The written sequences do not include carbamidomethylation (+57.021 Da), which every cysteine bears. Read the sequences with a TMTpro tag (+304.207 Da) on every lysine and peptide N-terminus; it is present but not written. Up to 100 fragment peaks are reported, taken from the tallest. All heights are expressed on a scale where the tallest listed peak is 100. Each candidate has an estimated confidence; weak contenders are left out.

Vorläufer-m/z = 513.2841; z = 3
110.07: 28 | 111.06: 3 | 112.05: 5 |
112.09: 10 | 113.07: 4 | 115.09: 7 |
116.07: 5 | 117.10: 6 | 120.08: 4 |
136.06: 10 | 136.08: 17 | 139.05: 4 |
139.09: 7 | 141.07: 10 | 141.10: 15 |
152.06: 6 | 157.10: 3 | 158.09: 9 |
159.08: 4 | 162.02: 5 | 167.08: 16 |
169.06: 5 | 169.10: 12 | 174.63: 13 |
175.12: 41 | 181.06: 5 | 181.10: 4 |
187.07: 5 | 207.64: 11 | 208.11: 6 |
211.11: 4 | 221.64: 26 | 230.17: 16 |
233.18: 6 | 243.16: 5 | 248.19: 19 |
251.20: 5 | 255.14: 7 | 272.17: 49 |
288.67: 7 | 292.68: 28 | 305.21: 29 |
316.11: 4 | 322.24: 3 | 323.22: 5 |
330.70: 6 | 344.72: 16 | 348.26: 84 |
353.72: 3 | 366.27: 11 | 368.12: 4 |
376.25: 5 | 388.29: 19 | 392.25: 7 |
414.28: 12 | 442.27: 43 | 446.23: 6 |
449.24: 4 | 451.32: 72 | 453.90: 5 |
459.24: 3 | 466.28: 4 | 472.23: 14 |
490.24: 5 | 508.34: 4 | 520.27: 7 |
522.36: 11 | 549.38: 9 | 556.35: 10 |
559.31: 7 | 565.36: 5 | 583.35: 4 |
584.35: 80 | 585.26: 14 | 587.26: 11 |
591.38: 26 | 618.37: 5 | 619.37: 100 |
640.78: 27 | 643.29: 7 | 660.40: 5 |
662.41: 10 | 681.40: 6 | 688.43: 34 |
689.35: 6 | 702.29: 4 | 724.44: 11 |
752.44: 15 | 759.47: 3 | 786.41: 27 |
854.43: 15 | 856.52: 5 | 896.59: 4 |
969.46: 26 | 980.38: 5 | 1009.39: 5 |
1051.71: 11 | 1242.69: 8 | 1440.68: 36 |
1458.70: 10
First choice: HAAPAPS(ph)AK
ID confidence: secure, 99%
Monoisotopic mass: 1536.8311 Da; Precursor error: -0.4 ppm; Intensity explained: 35%; Protein match: Dihydropyrimidinase-related protein 1 (Crmp1, Q62950); Location: 512-520; Neutral mass: 1536.830 Da; Residues the ladder does not order: none
Fragment assignments:
* 584.35 = b3+
* 451.32 = y1+
* 442.27 = b1+
* 688.43 = y4-H3PO4+
* 305.21 = tag ion
* 292.68 = b3++
* 110.07 = Imm-H
* 786.41 = y4+
* 591.38 = y3-H3PO4+
* 221.64 = b1++
* 344.72 = y4-H3PO4++
* 752.44 = b5+
* 414.28 = a1+
* 724.44 = a5+
* 522.36 = y2+
* 556.35 = a3+
* 689.35 = y3+
* 681.40 = b4+
* 856.52 = y6-H3PO4+
* 759.47 = y5-H3PO4+

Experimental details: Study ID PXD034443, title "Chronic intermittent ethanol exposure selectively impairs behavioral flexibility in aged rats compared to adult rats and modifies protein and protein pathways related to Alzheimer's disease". The sample is from Rattus norvegicus. Recorded for this sample: material: hippocampus; time: aged (70 weeks old at start); extract: phosphopeptide enrichment; tmt mix: ethanol gavage and water gavage rats; fraction: 11. The protease here was trypsin. Spectra from Q Exactive HF.